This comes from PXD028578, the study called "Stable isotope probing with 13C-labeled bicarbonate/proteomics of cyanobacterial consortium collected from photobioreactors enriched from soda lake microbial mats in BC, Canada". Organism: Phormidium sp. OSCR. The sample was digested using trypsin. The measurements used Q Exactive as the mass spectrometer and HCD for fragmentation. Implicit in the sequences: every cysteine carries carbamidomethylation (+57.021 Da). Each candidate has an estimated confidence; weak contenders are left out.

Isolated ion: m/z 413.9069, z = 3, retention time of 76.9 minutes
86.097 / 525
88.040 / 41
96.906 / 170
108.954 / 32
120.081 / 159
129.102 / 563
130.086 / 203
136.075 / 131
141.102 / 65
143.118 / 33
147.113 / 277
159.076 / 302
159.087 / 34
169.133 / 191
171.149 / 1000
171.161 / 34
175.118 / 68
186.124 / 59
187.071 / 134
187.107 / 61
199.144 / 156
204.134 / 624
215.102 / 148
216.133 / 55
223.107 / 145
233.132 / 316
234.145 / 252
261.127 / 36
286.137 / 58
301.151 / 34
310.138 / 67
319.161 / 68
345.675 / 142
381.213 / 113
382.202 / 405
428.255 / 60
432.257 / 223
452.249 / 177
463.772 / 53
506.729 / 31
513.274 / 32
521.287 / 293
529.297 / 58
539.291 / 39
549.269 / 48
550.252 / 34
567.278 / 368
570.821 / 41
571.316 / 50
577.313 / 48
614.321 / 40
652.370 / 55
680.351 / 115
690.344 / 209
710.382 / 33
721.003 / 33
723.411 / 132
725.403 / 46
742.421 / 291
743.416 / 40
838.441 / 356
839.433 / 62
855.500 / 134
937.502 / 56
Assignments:
  171.149 a2+
  204.134 y2+
  129.102 y1-H2O+
  86.097 Imm-L/I
  521.287 y10++
  742.421 y7+
  147.113 y1+
  130.086 y1-NH3+
  199.144 b2+
  855.500 y8+
  319.161 y3+
  187.107 y2-NH3+
  428.255 y8++
  186.124 y2-H2O+
  529.297 y5+
  286.137 internal-VDA
  463.772 y9++
  88.040 Imm-D
  570.821 y11++
  301.151 y3-H2O+
ID: VVDALGRPIDGK (high)
Modifications: none
Error: +0.5 ppm
Cleavages seen: 9 of 11
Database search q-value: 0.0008
Stretches of unproven order: G6-R7, P8-I9